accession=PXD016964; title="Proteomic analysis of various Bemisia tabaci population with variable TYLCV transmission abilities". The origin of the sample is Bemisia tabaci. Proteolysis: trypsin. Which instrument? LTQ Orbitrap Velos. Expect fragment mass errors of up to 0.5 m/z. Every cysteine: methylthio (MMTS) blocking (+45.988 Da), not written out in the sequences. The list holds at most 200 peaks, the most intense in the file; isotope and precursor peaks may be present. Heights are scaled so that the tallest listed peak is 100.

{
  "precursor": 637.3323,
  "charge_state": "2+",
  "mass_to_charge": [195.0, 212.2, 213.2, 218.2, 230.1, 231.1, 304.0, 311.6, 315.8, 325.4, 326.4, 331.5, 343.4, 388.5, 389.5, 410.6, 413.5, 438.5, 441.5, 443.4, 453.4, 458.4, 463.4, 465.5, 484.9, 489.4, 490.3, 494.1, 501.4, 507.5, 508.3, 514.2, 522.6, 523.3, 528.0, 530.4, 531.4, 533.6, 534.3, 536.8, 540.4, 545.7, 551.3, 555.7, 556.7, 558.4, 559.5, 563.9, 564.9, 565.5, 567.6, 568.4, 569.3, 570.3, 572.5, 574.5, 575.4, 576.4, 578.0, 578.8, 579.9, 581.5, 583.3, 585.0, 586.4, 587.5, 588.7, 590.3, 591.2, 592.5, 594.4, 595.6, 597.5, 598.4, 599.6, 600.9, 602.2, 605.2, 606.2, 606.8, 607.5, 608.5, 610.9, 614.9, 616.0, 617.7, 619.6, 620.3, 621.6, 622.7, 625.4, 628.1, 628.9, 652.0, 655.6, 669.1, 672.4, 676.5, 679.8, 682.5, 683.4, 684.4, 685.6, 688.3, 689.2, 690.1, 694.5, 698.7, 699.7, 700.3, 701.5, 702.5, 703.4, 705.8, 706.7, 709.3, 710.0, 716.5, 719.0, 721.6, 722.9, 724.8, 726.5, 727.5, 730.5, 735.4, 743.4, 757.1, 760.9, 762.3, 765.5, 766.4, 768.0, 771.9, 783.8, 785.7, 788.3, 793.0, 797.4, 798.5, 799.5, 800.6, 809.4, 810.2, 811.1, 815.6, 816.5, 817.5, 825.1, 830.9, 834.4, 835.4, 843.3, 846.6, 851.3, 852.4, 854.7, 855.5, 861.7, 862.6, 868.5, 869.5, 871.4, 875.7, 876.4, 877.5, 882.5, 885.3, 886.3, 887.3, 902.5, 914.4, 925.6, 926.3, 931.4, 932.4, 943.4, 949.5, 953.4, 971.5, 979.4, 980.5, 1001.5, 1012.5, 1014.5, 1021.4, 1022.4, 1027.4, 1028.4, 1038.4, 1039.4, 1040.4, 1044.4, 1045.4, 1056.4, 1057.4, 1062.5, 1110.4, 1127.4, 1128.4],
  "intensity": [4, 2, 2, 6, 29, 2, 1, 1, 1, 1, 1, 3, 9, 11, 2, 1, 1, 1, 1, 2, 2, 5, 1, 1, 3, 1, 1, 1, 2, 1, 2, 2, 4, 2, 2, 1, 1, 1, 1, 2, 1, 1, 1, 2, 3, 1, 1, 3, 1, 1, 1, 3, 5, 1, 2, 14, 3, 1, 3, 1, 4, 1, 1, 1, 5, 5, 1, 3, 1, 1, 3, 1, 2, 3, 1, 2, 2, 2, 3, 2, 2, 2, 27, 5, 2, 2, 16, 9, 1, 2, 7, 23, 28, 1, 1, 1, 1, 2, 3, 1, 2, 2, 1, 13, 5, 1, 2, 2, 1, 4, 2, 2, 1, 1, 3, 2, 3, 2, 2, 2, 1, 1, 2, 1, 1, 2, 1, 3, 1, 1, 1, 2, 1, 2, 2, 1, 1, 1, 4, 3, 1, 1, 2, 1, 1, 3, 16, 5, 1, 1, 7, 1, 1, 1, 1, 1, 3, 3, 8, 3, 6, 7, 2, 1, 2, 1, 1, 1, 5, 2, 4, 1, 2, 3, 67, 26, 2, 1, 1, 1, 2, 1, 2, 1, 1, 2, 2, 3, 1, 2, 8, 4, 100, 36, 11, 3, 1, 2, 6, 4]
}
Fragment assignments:
218.2 → y2+
230.1 → b2+
343.4 → b3+
388.5 → y4+
389.5 → y4+ iso1
458.4 → b4+
568.4 → b5-H2O+
569.3 → b5-NH3+
570.3 → b5-NH3+ iso1
574.5 → y5+
575.4 → y5+ iso1
586.4 → b5+
628.1 → precursor-H2O++
688.3 → y6+
689.2 → y6+ iso1
700.3 → b6+
701.5 → b6+ iso1
816.5 → y7+
817.5 → y7+ iso1
869.5 → b7-NH3+
886.3 → b7+
887.3 → b7+ iso1
926.3 → b8-NH3+
931.4 → y8+
932.4 → y8+ iso1
943.4 → b8+
1038.4 → b9-H2O+
1039.4 → b9-NH3+
1040.4 → b9-NH3+ iso1
1044.4 → y9+
1045.4 → y9+ iso1
1056.4 → b9+
1057.4 → b9+ iso1
1110.4 → b10-NH3+
1127.4 → b10+
1128.4 → b10+ iso1
Peptide: TQIDQNWGIAK
How sure: high, 99%
Modified residues: none
Chemical formula: C56H88N16O18
Cleavages seen: 9 of 10
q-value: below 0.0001
Protein match: Reticulon-like protein (BEMITA_LOCUS5823, A0A9P0A5B2)
Location: 100-110
Taxon: Bemisia tabaci
Residues whose order the peaks leave open: T1-Q2